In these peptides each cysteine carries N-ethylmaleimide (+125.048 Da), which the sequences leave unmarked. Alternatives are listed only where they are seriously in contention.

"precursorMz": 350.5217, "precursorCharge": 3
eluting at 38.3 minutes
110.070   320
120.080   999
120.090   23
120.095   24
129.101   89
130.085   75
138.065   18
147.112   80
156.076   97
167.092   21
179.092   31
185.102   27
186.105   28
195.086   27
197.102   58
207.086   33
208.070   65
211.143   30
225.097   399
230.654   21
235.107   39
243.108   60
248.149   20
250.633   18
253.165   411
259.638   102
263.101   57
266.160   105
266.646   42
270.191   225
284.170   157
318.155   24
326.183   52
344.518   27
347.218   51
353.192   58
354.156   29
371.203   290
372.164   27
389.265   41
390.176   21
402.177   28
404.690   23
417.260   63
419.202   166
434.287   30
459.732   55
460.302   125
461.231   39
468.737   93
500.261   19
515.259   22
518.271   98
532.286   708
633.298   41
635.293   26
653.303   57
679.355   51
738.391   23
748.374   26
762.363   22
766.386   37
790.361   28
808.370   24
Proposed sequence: LRFDFSHK
Confidence: 99%
Also possible: none found
Mods: none
Share of listed intensity explained: 84%
Bonds covered: 7 of 7
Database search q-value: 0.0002
Measured neutral mass: 1048.543 Da
Residues whose order the peaks leave open: none
Annotation:
110.070   320 "Imm-H"
120.080   999 "Imm-F"
120.090   23 "none"
120.095   24 "none"
129.101   89 "y1-18"
130.085   75 "y1-17"
138.065   18 "none"
147.112   80 "y1"
156.076   97 "none"
167.092   21 "none"
179.092   31 "none"
185.102   27 "none"
186.105   28 "y3^2"
195.086   27 "none"
197.102   58 "internal SH-28"
207.086   33 "internal SH-18"
208.070   65 "none"
211.143   30 "none"
225.097   399 "internal SH"
230.654   21 "none"
235.107   39 "internal FS"
243.108   60 "none"
248.149   20 "none"
250.633   18 "y4-18^2"
253.165   411 "b2-17"
259.638   102 "y4^2"
263.101   57 "internal FD"
266.160   105 "y2-18"
266.646   42 "b4^2"
270.191   225 "b2"
284.170   157 "y2"
318.155   24 "none"
326.183   52 "none"
344.518   27 "prec-18^3"
347.218   51 "none"
353.192   58 "y3-18"
354.156   29 "internal FSH-18"
371.203   290 "y3"
372.164   27 "internal FSH"
389.265   41 "a3"
390.176   21 "none"
402.177   28 "none"
404.690   23 "none"
417.260   63 "b3"
419.202   166 "internal RFD"
434.287   30 "none"
459.732   55 "y7-18^2"
460.302   125 "none"
461.231   39 "none"
468.737   93 "y7^2"
500.261   19 "y4-18"
515.259   22 "b4-17"
518.271   98 "y4"
532.286   708 "b4"
633.298   41 "y5"
635.293   26 "none"
653.303   57 "none"
679.355   51 "b5"
738.391   23 "a6"
748.374   26 "b6-18"
762.363   22 "y6-18"
766.386   37 "b6"
790.361   28 "none"
808.370   24 "none"

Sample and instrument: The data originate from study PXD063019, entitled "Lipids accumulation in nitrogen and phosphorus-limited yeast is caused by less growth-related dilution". The study covers Yarrowia lipolytica and Rhodotorula toruloides. Experimental condition: strain: IFO0880; material: cells; method: label-free data-dependent acquisition, Orbitrap Fusion Lumos. Protein digestion was performed with trypsin. Fragmentation method: HCD.